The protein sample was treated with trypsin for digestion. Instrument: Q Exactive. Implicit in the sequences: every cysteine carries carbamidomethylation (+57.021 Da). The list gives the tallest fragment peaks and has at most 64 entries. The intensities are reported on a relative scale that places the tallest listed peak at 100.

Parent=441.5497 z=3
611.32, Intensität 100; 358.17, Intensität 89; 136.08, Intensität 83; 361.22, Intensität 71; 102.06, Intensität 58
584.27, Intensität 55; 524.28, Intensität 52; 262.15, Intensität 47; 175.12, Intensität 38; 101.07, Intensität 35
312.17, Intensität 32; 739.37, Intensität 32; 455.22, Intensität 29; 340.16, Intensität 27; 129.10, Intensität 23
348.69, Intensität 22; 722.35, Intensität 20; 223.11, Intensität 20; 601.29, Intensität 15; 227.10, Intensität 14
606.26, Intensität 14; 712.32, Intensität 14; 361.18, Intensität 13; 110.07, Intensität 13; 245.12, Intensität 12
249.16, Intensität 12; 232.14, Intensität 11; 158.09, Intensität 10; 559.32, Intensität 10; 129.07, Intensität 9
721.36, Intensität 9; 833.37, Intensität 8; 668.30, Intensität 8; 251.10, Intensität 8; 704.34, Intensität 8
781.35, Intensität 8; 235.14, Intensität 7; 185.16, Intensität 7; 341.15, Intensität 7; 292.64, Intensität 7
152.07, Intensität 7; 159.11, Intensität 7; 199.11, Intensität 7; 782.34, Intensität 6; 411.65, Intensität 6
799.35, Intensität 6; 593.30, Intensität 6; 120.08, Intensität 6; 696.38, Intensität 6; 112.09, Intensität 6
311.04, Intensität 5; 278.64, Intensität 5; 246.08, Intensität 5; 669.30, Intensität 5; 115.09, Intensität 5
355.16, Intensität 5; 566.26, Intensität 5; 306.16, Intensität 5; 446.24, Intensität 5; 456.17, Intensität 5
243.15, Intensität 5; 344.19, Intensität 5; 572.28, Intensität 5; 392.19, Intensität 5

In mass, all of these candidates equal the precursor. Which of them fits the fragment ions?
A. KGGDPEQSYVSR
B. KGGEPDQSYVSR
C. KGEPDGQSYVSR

Option A.

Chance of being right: 99%
Fragment annotation: 101.07 = Imm-Q | 102.06 = Imm-E | 112.09 = Imm-R-NH3 | 136.08 = Imm-Y | 158.09 = y1-NH3+ | 175.12 = y1+ | 199.11 = internal-PE-CO | 223.11 = internal-SY-CO | 227.10 = internal-PE | 243.15 = b3+ | 245.12 = y2-NH3+ | 251.10 = internal-SY | 262.15 = y2+ | 292.64 = b6++ | 306.16 = y5++ | 340.16 = b4-H2O+ | 341.15 = b4-NH3+ | 344.19 = y3-NH3+ | 355.16 = internal-PEQ | 358.17 = b4+ | 361.18 = y6-H2O++ | 361.22 = y3+ | 455.22 = b5+ | 524.28 = y4+ | 566.26 = b6-H2O+ | 584.27 = b6+ | 593.30 = y5-H2O+ | 611.32 = y5+ | 712.32 = b7+ | 721.36 = y6-H2O+ | 722.35 = y6-NH3+ | 739.37 = y6+ | 781.35 = b8-H2O+ | 782.34 = b8-NH3+ | 799.35 = b8+